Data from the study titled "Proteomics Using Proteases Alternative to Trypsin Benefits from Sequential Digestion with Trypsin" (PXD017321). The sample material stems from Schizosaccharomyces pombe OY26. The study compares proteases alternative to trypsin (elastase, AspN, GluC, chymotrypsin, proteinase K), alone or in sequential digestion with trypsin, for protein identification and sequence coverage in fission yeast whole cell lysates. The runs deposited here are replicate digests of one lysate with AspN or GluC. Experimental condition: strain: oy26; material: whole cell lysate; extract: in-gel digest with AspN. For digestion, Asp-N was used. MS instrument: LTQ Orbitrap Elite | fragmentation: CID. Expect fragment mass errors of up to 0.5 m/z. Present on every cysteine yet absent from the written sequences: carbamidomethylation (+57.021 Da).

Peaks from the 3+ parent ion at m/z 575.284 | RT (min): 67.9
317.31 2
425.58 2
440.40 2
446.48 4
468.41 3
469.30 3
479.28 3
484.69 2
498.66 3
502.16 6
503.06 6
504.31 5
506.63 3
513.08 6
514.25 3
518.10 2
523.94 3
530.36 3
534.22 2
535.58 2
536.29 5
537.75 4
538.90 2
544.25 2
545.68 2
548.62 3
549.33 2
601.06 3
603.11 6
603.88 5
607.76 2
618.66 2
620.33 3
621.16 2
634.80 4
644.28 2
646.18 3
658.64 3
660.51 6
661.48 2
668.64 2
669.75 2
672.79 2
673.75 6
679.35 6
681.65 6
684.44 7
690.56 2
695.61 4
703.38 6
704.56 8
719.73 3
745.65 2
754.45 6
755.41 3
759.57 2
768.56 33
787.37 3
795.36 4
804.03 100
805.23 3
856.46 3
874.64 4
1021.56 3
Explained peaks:
  317.31 y3
  446.48 y4
  658.64 b6
  874.64 b8
  1021.56 b9
  768.56 b13++
  804.03 b14++
Hits:
- DTAKIEESFEQEKAV (confident, 99%)
PTMs: none; Formula: C74H118N18O29; Calculated mass: 1722.8312 Da; Backbone bonds with an ion: 7 of 14; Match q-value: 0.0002; From protein: Nascent polypeptide-associated complex subunit alpha (egd2, P87147); Position in protein: 115-129; Taxon: Schizosaccharomyces pombe; Observed mass: 1722.830 Da